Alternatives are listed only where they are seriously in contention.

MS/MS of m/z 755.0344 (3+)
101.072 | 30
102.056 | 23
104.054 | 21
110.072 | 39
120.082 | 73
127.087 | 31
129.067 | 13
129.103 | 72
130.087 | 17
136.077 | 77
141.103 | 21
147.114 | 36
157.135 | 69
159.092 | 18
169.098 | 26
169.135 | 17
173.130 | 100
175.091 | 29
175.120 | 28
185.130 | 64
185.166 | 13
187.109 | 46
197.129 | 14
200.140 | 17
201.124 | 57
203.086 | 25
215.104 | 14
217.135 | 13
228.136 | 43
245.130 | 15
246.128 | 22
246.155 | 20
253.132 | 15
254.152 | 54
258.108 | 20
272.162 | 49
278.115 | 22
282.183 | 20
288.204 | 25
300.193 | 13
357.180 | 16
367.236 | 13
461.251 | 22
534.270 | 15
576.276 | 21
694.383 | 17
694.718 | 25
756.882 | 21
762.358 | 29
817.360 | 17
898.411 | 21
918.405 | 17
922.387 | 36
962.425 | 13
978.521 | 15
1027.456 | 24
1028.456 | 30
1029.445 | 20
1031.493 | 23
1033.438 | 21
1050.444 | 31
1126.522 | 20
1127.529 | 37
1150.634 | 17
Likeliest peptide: VSIAEASLSGANIQC[Carbamidomethyl]WDNATR, probability 90%
PTMs: carbamidomethylation on C15
Calculated mass: 2262.0699 Da
Precursor error: +5.1 ppm
Intensity explained: 19%
Bond coverage: 8 of 20
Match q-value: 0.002
Order not fixed by the main ion series: V1-S2, A4-I13, N18-T20
Peak labels:
101.072	immonium Q
102.056	immonium E
159.092	immonium W
169.098	b2-H2O
175.120	y1
187.109	b2
282.183	b3-H2O
300.193	b3
461.251	y4
576.276	y5
762.358	y6
922.387	y7
1050.444	y8

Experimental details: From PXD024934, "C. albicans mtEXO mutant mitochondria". Derived from Candida albicans. The sample: material: isolated mitochondria; extract: FASP trypsin digest. Protease for the digest: trypsin. The instrument in this experiment was LTQ Orbitrap Elite; ions were fragmented by HCD.